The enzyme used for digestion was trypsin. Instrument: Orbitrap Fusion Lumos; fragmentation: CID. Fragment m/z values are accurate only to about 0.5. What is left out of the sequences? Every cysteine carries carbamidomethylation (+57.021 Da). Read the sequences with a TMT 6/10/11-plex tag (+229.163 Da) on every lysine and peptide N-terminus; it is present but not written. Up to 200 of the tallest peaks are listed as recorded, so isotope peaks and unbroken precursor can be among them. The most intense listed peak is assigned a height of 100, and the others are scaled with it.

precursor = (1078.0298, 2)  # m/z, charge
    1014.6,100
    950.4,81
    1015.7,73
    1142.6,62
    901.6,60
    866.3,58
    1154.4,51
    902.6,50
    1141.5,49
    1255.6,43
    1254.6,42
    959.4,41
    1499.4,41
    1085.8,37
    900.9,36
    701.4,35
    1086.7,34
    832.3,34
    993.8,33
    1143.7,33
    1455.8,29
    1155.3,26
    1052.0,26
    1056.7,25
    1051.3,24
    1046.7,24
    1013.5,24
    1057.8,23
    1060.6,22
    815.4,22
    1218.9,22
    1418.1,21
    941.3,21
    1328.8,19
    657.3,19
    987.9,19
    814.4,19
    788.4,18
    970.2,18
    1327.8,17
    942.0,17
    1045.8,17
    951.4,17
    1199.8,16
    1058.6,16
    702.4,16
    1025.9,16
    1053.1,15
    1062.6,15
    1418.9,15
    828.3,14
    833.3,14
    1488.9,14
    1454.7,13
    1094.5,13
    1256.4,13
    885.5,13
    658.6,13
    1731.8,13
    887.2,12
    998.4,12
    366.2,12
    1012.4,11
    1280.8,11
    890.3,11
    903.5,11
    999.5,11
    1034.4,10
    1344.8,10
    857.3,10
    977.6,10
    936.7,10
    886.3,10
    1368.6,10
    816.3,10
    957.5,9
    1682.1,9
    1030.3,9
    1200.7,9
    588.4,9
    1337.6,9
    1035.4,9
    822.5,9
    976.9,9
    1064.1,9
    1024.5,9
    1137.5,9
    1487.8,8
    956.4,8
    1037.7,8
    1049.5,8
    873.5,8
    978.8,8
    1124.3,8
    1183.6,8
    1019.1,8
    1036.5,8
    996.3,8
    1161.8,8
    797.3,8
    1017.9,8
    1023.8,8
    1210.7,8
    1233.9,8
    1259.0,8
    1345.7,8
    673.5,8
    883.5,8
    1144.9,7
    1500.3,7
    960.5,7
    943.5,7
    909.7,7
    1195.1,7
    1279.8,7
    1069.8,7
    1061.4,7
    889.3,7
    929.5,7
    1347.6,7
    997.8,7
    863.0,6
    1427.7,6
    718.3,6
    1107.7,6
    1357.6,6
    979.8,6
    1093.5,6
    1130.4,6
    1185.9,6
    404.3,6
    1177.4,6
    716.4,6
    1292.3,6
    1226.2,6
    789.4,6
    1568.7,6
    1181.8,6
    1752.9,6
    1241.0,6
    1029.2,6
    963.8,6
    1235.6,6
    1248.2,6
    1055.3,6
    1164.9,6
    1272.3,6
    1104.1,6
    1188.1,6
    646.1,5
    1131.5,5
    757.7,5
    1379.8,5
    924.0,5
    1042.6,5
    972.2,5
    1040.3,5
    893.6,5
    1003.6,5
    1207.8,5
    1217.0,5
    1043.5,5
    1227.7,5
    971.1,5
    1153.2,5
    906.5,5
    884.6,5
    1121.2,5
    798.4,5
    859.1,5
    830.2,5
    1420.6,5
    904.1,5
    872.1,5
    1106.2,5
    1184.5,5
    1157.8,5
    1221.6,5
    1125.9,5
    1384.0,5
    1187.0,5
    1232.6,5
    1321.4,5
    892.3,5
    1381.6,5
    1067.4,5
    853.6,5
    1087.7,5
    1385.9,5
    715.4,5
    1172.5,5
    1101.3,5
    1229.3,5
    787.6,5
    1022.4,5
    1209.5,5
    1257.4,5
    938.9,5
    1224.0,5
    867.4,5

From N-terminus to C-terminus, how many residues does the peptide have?
Residues: 19.

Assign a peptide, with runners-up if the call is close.
SSPSLSILAGGQCNESVGY
Match confidence: very high

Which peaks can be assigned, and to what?
- 404.3: b2
- 588.4: b4
- 673.5: a5
- 701.4: b5
- 702.4: b5+i
- 788.4: b6
- 789.4: b6+i
- 828.3: y7
- 873.5: a7
- 883.5: b7-H2O
- 884.6: b7-H2O+i
- 901.6: b7
- 956.4: y8
- 1013.5: y9
- 1014.6: b8
- 1015.7: b8+i
- 1085.8: b9
- 1141.5: y11
- 1142.6: b10
- 1143.7: b10+i
- 1199.8: b11
- 1200.7: b11+i
- 1254.6: y12
- 1327.8: b12
- 1454.7: y14
- 1487.8: b13

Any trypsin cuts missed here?
No site was missed.

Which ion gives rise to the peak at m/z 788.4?
m/z 788.4: b6, the first 6 residues (SSPSLS), charge 1+.

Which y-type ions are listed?
y7, y8, y9, y11, y12 and y14.

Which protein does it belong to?
Delta-1-pyrroline-5-carboxylate dehydrogenase, mitochondrial (Aldh4a1, P0C2X9), residues 408 to 426; the same sequence is also encoded elsewhere (other genes: 2).